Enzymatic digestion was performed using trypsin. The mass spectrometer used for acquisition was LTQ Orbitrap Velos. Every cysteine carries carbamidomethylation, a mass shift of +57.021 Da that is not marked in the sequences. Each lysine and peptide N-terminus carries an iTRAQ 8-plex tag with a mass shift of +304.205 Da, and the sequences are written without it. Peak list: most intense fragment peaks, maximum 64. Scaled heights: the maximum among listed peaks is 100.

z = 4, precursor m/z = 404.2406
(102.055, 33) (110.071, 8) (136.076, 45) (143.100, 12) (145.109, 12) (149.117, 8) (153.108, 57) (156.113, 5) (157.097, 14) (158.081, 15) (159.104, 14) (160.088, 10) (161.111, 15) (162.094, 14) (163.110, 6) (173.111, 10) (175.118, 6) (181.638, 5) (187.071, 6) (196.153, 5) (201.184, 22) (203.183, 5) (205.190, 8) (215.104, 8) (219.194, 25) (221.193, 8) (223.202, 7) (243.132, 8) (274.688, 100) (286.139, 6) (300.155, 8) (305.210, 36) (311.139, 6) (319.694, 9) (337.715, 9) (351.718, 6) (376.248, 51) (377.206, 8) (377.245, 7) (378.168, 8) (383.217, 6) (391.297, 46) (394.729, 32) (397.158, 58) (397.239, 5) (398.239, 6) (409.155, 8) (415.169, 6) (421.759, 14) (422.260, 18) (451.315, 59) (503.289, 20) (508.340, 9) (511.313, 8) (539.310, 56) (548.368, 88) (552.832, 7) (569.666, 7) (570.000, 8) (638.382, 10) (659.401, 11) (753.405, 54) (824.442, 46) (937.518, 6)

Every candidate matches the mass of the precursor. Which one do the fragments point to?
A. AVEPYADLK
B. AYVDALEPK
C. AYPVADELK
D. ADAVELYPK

B: AYVDALEPK. Matches (b and y ions) = 2 for A, 9 for B, 3 for C and 4 for D.

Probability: 0.99
Annotated peaks:
| m/z | ion |
|---|---|
| 274.688 | y2++ |
| 548.368 | y2 |
| 451.315 | y1 |
| 539.310 | b2 |
| 753.405 | b4 |
| 376.248 | b1 |
| 824.442 | b5 |
| 136.076 | immonium Y |
| 305.210 | intact tag |
| 102.055 | immonium E |
| 422.260 | y5-H2O++ |
| 659.401 | y3-H2O |
| 638.382 | b3 |
| 300.155 | internal DAL |
| 243.132 | internal LE |
| 511.313 | a2 |
| 937.518 | b6 |
| 187.071 | internal DA |
| 286.139 | internal VDA |